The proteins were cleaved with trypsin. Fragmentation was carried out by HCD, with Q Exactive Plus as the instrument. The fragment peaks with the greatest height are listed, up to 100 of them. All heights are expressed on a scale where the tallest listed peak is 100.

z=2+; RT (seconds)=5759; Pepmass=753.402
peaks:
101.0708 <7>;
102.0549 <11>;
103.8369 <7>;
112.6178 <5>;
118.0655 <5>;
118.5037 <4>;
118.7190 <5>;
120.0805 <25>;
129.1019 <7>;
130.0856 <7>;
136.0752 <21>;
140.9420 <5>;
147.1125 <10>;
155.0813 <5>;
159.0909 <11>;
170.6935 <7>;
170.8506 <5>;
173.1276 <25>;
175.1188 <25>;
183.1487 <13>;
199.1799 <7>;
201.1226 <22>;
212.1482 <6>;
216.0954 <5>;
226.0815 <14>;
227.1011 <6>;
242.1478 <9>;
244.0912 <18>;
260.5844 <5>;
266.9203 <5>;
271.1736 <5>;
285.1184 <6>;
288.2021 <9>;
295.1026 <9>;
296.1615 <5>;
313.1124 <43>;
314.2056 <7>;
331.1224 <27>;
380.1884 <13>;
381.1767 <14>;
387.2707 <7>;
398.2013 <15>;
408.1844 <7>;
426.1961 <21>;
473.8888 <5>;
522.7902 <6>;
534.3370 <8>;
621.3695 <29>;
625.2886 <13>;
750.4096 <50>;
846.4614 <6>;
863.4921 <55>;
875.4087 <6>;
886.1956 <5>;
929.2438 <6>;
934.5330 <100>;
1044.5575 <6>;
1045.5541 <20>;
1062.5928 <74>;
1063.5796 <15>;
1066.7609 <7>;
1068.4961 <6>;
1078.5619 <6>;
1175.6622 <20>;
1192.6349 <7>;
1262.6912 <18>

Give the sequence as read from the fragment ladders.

The precursor ion (m/z 753.402, charge 2+) has a neutral mass of 1504.789 Da.

y ladder as read from the C-terminus, with water plus a proton (19.018) as the base:
y1 175.1188: +156.1010 = R
y2 288.2021: +113.0833 = L/I
y3 387.2707: +99.0686 = V
y4 534.3370: +147.0663 = F
y5 621.3695: +87.0325 = S
y6 750.4096: +129.0401 = E
y7 863.4921: +113.0825 = L/I
y8 934.5330: +71.0409 = A
y9 1062.5928: +128.0598 = Q
y10 1175.6622: +113.0694 = L/I
y11 1262.6912: +87.0290 = S
What remains between the final y ion and the whole peptide (MH+)? 243.11 = a gap, perhaps D + K, or G + W

b ladder, starting at 1.007 for a proton, read from the N-terminus:
b2 244.0912: +243.0839 = a gap, perhaps D + Q, or E + N, or G + W
b3 331.1224: +87.0312 = S

Result: [243.0839]SLQALESFVLR, incomplete where a mass is shown. L is written for L/I.

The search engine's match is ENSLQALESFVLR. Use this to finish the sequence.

EN accounts for the 243.0839 gap (calc. 243.086).
The whole peptide comes to 1504.789 Da, against 1504.789 measured.

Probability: 99%
Fragment matches:
175.1188 → y1
288.2021 → y2
387.2707 → y3
534.3370 → y4
621.3695 → y5
750.4096 → y6
863.4921 → y7
934.5330 → y8
1062.5928 → y9
1175.6622 → y10
1262.6912 → y11
244.0912 → b2
331.1224 → b3
271.1736 → y2-NH3
846.4614 → y7-NH3
1045.5541 → y9-NH3
522.7902 → y9-H2O++
226.0815 → b2-H2O
313.1124 → b3-H2O
426.1961 → b4-H2O
625.2886 → b6-H2O
102.0549 → a1
216.0954 → a2
173.1276 → SL-CO internal
201.1226 → SL internal
242.1478 → LQ internal
101.0708 → imm(Q)
120.0805 → imm(F)